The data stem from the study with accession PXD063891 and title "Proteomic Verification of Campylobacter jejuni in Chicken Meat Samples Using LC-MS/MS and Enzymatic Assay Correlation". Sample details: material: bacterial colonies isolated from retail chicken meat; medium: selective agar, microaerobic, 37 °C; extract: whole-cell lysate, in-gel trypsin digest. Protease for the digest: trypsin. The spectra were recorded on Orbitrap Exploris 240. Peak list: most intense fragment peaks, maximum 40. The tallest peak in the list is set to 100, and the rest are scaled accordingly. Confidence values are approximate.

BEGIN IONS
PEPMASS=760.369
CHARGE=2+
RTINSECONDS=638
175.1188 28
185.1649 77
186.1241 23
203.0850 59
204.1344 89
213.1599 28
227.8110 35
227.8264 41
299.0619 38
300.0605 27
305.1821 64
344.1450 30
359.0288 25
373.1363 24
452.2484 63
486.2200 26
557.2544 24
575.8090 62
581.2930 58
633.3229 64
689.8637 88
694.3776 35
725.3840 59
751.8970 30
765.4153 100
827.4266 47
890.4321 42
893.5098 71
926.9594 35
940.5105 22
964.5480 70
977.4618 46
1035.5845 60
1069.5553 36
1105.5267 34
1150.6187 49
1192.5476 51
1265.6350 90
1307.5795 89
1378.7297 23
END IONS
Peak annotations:
175.1188: y1 +R
890.4321: y7
977.4618: y8 +S
1105.5267: y10 +GA
1192.5476: y11 +S
1307.5795: y12 +D
213.1599: b2 +LV
185.1649: a2
Possible peptides:
1. LVDSGASGNWMQVR | 0.90
Monoisotopic mass: 1518.7249 Da; Matched intensity: 20%; Bond coverage: 6 of 13; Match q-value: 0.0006; Residues whose order the peaks leave open: L1-V2, G5-A6, G8-V13
Probable co-eluting peptide: AALDDAAKAIEFTGK (2+, m/z 760.90): y2 204.1344, y3 305.1821, y4 452.2484, b5 486.2200, b6 557.2544, y5 581.2930, y6 694.3776, y7 765.4153, b9 827.4266, y8 893.5098, b10 940.5105, y9 964.5480, y10 1035.5845, b11 1069.5553, y12 1265.6350, y13 1378.7297